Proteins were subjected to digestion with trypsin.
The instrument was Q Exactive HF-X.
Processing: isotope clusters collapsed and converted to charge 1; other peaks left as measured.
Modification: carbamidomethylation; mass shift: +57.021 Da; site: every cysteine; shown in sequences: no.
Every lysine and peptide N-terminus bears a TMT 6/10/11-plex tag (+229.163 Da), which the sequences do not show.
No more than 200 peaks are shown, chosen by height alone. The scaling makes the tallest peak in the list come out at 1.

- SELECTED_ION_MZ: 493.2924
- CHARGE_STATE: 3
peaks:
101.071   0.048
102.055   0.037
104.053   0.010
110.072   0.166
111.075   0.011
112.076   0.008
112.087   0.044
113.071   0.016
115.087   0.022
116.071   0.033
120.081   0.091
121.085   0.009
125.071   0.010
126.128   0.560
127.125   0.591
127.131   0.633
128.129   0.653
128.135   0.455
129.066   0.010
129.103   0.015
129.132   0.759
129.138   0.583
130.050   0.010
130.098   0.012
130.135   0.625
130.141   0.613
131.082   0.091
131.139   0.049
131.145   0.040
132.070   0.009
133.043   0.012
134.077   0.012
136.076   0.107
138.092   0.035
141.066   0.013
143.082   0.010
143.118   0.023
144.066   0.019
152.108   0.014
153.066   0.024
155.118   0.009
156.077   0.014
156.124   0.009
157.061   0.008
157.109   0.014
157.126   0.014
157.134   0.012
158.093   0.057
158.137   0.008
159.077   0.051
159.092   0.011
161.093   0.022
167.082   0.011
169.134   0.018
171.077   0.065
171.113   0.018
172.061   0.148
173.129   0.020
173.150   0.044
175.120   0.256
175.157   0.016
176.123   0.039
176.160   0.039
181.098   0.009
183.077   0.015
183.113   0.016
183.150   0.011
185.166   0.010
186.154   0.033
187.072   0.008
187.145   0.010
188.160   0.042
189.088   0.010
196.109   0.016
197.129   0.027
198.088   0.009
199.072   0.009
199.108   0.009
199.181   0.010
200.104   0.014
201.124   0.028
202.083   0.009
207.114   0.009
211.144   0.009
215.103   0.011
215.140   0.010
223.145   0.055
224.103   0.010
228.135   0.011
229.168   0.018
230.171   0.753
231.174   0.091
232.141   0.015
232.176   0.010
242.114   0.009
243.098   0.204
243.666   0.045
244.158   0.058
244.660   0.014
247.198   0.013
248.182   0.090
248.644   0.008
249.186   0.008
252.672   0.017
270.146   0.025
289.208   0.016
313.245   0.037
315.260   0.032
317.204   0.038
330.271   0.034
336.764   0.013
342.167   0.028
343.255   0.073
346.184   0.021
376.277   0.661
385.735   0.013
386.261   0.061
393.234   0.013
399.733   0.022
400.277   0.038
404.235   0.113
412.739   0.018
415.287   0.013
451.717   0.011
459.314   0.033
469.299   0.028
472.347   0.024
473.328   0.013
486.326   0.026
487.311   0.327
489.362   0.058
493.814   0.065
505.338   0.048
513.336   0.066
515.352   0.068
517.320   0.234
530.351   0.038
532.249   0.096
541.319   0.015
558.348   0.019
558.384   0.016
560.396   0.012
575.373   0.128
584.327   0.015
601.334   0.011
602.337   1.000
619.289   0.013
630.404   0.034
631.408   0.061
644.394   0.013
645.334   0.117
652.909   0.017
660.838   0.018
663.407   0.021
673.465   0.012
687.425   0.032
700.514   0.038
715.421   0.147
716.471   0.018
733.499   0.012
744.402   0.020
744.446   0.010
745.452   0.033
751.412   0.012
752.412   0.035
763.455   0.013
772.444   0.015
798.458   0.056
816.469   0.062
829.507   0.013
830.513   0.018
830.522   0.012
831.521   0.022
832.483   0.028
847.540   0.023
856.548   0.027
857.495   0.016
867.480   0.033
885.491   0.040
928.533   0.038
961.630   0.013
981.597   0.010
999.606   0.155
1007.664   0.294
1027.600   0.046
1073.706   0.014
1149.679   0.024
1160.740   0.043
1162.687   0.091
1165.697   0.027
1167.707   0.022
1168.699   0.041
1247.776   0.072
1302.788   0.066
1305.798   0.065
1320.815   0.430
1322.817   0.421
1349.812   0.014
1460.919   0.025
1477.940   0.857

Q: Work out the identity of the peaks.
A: y1 = 376.277, y2²⁺ = 252.672, y3 = 575.373, y5 = 763.455, b1 = 343.255, b2 = 400.277, b3 = 487.311, b4 = 602.337, b5 = 715.421, b6 = 816.469, y2-H2O = 486.326, y2-NH3²⁺ = 244.158, y3-NH3 = 558.348, y4-H2O = 644.394, b3-H2O = 469.299, b4-H2O = 584.327, b6-H2O = 798.458, b7-H2O = 885.491, a1 = 315.260, a3 = 459.314, a5 = 687.425, imm. Q = 101.071, intact tag = 230.171, reporter ion = 126.128, reporter ion = 127.125, reporter ion = 127.131, reporter ion = 128.129, reporter ion = 128.135, reporter ion = 129.132, reporter ion = 129.138, reporter ion = 130.135, reporter ion = 130.141, reporter ion = 131.139, reporter ion = 131.145, intact tag iso1 = 231.174, intact tag iso2 = 232.176, y2-NH3²⁺ iso1 = 244.660

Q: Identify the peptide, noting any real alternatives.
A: LGSDLTSAQK, very high, 99%

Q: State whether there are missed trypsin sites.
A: Missed cleavages: none.

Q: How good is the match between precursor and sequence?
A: That is an error of 0.0 ppm, since the calculated m/z is 493.2924.

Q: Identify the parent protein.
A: Golgin subfamily A member 3 (GOLGA3, Q08378), residues 981 to 990.